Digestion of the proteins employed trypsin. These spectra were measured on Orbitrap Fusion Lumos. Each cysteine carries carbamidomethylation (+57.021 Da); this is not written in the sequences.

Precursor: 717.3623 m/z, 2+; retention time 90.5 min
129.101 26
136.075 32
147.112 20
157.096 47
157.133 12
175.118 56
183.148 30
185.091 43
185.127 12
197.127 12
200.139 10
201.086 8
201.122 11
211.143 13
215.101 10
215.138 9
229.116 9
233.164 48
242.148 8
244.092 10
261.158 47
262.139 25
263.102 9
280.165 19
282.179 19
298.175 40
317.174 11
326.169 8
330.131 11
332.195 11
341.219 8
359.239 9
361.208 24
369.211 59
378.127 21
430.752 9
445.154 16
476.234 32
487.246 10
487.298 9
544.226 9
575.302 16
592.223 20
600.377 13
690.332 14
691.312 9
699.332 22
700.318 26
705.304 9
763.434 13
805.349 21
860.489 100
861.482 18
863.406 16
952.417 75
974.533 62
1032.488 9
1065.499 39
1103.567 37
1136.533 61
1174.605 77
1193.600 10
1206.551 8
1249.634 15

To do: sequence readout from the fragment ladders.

Given a precursor m/z of 717.3623 and a charge of 2+, the neutral mass equals 1432.710 Da.

y ions read from the C-terminal end; the starting point is water plus a proton (19.018):
y1 147.112: +128.094 = K
y2 262.139: +115.027 = D
y3 361.208: +99.069 = V
y4 476.234: +115.026 = D
y5 575.302: +99.068 = V
y6 690.332: +115.030 = D
y7 805.349: +115.017 = D
y8 952.417: +147.068 = F
y9 1065.499: +113.082 = L/I
y10 1136.533: +71.034 = A
y11 1249.634: +113.101 = L/I
From the final y ion to the full peptide (MH+): 184.08 = a gap that could be P + S

b series, N-terminal end first, starting from the mass of a proton (1.007):
b2 185.091: +184.084 = a gap that could be P + S
b3 298.175: +113.084 = L/I
b4 369.211: +71.036 = A

So far the sequence reads <184.084>LALFDDVDVDK, with masses in place of the unread parts. Each L may be isoleucine.

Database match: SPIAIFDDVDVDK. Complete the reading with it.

SP accounts for the 184.084 gap (calc. 184.085).
Its calculated mass is 1432.709 Da, and the precursor gives 1432.710.

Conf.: 99%
Assigned peaks:
m/z 129.101: y1-H2O
m/z 147.112: y1
m/z 157.096: a2
m/z 185.091: b2
m/z 262.139: y2
m/z 280.165: b3-H2O
m/z 282.179: PIA internal
m/z 298.175: b3
m/z 330.131: DDV internal
m/z 341.219: a4
m/z 361.208: y3
m/z 369.211: b4
m/z 378.127: FDD internal
m/z 445.154: DDVD internal
m/z 476.234: y4
m/z 575.302: y5
m/z 690.332: y6
m/z 805.349: y7
m/z 952.417: y8
m/z 1065.499: y9
m/z 1136.533: y10
m/z 1249.634: y11
Probably co-isolated: FLAENPYLQALR [z=2] - y1 175.118, b2 261.158, b3 332.195, y3 359.239, y4 487.298, y5 600.377, y7 860.489, y8 974.533